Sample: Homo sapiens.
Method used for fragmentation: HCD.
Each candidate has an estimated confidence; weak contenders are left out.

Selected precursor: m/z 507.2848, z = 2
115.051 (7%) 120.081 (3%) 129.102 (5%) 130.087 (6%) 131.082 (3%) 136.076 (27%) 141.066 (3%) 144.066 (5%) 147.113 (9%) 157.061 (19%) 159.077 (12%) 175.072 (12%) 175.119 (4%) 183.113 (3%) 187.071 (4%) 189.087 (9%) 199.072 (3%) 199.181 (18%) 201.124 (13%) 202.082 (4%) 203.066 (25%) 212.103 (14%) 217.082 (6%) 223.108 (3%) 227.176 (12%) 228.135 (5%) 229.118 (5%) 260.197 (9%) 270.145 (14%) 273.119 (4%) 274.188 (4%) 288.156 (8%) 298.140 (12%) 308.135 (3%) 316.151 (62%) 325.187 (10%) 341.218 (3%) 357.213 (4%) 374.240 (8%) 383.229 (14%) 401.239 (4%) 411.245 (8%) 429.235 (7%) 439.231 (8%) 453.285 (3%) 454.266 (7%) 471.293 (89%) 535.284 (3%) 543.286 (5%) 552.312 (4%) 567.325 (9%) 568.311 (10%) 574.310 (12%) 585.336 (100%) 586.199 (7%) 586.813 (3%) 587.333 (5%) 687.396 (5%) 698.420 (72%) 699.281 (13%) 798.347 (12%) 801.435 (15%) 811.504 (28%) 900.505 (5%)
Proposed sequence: SDLLNPNLK
Estimated probability: 0.99
Next best: -
Elemental formula: C44H76N12O15
Calculated mass: 1012.5553 Da
Cleavages seen: 7 of 8
Source protein: Sperm acrosome membrane-associated protein 3 (SPACA3, Q8IXA5)
Protein positions: 167-175
Measured neutral mass: 1012.555 Da
Residues whose order the peaks leave open: S1-D2
Fragment assignments: 129.102 [y1-H2O+], 130.087 [y1-NH3+], 147.113 [y1+], 175.072 [a2+], 199.181 [LL-CO internal], 201.124 [DL-CO internal], 203.066 [b2+], 212.103 [NP internal], 227.176 [LL internal], 228.135 [LN internal], 229.118 [DL internal], 260.197 [y2+], 288.156 [a3+], 298.140 [b3-H2O+], 316.151 [b3+], 325.187 [LNP internal], 341.218 [LLN internal], 357.213 [y3-NH3+], 374.240 [y3+], 401.239 [a4+], 429.235 [b4+], 439.231 [LNPN internal], 453.285 [y4-H2O+], 454.266 [y4-NH3+], 471.293 [y4+], 568.311 [y5-NH3+], 585.336 [y5+], 698.420 [y6+], 811.504 [y7+]